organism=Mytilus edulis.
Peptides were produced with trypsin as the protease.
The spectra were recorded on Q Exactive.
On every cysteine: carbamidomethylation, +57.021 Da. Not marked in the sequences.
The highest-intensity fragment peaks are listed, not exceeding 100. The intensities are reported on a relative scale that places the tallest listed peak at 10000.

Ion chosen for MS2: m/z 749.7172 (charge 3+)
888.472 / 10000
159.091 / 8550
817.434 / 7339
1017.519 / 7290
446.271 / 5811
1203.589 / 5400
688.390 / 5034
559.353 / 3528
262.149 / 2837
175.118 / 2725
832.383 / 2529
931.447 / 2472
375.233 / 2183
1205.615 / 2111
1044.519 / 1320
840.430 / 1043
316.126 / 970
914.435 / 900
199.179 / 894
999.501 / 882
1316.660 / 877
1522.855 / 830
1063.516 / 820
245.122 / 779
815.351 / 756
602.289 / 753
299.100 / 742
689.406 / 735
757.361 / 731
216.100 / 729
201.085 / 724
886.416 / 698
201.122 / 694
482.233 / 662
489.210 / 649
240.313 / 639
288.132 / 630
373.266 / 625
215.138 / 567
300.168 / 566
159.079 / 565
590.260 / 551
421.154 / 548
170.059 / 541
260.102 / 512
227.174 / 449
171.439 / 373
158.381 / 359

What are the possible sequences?
  LTNCITEVIWEAEEIALSR 0.99

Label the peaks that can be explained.
159.09	immonium W
175.12	y1
201.09	int EA
201.12	int LS
215.14	b2
245.12	y2-NH3
262.15	y2
288.13	int WE-CO
300.17	int IW
316.13	int WE
375.23	y3
446.27	y4
489.21	b4
559.35	y5
602.29	b5
688.39	y6
815.35	b7-NH3
817.43	y7
832.38	b7
888.47	y8
914.44	b8-NH3
931.45	b8
999.50	y9-H2O
1017.52	y9
1044.52	b9
1203.59	y10
1316.66	y11

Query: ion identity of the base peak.
m/z 888.472 is identified as y8, representing the last 8 residues (AEEIALSR), charge 1+.

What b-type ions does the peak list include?
b2, b4, b5, b7, b8 and b9.